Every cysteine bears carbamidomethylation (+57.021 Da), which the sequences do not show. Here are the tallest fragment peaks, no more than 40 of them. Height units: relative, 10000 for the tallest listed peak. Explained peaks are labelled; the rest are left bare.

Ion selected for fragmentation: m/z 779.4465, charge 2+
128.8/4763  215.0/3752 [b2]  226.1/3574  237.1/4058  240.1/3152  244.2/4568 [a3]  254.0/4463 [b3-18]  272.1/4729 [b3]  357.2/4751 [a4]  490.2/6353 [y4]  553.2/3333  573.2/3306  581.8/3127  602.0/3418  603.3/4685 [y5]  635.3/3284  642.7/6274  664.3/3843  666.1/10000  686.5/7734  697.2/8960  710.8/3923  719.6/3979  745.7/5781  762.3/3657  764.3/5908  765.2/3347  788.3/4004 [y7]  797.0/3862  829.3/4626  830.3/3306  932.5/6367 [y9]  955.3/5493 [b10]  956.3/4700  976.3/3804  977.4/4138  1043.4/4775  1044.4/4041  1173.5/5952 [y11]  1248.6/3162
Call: LTGIIQSGNALLETK
Match confidence: 99%
Modified residues: none
Molecular formula: C68H120N18O23
Theoretical neutral mass: 1556.8774 Da
Error: +0.7 ppm
Explained intensity: 29%
Bonds covered: 7 of 14
Source protein: Uncharacterized protein (Tery_4938, Q10V71)
Residues: 32-46
Precursor neutral mass: 1556.878 Da

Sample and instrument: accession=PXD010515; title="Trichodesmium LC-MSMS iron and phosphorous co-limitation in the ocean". Sample: Trichodesmium erythraeum IMS101. Sample details: strain: IMS101. The proteins had been digested by trypsin. Instrument | Orbitrap Fusion. The fragment scans are low resolution (about ±0.5 m/z).